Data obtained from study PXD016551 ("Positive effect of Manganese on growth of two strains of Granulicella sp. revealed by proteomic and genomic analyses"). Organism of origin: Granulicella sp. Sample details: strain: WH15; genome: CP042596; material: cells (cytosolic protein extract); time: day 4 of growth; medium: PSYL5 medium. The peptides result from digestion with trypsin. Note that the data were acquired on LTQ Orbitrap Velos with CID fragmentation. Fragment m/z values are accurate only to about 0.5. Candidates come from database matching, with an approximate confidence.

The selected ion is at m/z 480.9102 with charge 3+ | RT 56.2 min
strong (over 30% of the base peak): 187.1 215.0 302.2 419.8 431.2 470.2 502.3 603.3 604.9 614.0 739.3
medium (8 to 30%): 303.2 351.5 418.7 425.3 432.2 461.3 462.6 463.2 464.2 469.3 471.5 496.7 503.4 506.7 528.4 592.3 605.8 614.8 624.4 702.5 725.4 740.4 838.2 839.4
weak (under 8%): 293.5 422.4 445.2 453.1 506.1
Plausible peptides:
- DVDVYFVTAQQR (confidence 99%)
Calculated monoisotopic mass: 1439.7045 Da
Precursor mass error: +3.0 ppm
Intensity explained: 67%
Backbone bonds with an ion: 8 of 11
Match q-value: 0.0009
Order not fixed by the main ion series: D1-V2, D3-V4, Q11-R12
Assignments: 303.2 [y2]; 431.2 [y3]; 502.3 [y4]; 603.3 [y5]; 702.5 [y6]; 351.5 [y6^2]; 425.3 [y7^2]; 506.7 [y8^2]; 614.0 [y10^2]; 215.0 [b2]; 592.3 [b5]; 739.3 [b6]; 419.8 [b7^2]; 470.2 [b8^2]; 506.1 [b9^2]; 461.3 [b8-H2O^2]; 496.7 [b9-H2O^2]; 187.1 [a2]; 302.2 [y5^2 or a3]; 432.2 [y3 isotope]; 503.4 [y4 isotope]; 740.4 [b6 isotope]